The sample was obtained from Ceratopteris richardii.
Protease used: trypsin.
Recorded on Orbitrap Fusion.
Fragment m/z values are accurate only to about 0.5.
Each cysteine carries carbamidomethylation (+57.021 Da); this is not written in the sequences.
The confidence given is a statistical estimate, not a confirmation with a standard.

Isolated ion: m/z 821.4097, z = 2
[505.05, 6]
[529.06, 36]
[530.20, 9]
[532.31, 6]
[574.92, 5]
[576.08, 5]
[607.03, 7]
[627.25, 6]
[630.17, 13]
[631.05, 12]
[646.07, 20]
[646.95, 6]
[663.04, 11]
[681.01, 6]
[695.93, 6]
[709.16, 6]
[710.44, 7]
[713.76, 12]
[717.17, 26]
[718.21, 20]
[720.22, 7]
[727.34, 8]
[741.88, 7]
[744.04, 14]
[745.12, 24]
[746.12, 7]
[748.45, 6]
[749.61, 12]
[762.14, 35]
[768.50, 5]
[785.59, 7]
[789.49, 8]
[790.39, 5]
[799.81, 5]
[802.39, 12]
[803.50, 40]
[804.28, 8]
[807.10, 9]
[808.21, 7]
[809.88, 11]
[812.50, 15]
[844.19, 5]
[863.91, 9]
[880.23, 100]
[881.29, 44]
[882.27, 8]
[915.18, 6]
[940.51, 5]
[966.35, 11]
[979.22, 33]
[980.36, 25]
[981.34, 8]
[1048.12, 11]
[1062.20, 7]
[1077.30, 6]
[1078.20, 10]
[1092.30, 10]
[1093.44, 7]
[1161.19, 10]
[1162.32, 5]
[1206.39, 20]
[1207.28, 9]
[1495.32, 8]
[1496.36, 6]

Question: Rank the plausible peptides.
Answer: ASGGYNLVYSTPEGVK [very high, 99%]

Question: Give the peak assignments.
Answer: 529.06: y5; 530.20: y5 iso1; 630.17: y6; 646.07: b7-NH3; 646.95: b7-NH3 iso1; 663.04: b7; 713.76: y13²⁺; 717.17: y7; 745.12: b8-NH3; 746.12: b8-NH3 iso1; 762.14: b8; 785.59: y15²⁺; 812.50: p-H2O²⁺; 880.23: y8; 881.29: y8 iso1; 979.22: y9; 980.36: y9 iso1; 1092.30: y10; 1093.44: y10 iso1; 1206.39: y11; 1207.28: y11 iso1